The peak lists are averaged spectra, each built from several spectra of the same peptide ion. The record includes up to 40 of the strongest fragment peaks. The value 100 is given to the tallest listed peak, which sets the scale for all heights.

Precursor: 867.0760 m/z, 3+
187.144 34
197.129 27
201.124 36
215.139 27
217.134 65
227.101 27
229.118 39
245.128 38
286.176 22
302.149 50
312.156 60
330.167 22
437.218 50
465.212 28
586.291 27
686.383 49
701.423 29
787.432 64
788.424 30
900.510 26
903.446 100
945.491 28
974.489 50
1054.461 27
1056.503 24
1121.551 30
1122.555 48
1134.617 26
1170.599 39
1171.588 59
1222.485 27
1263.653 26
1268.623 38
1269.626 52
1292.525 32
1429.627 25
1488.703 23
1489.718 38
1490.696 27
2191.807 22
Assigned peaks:
* 701.423 = y6
* 945.491 = y8
* 1054.461 = b9
* 1170.599 = y10
* 1268.623 = y11-NH3
* 1269.626 = y11-NH3 iso1
* 1429.627 = b12
Best candidate: SPVNDHPFC(cam)LFN(deam)PQEDAQILEK - tentative

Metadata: This one is from Escherichia coli. The technique used to fragment the peptides was HCD.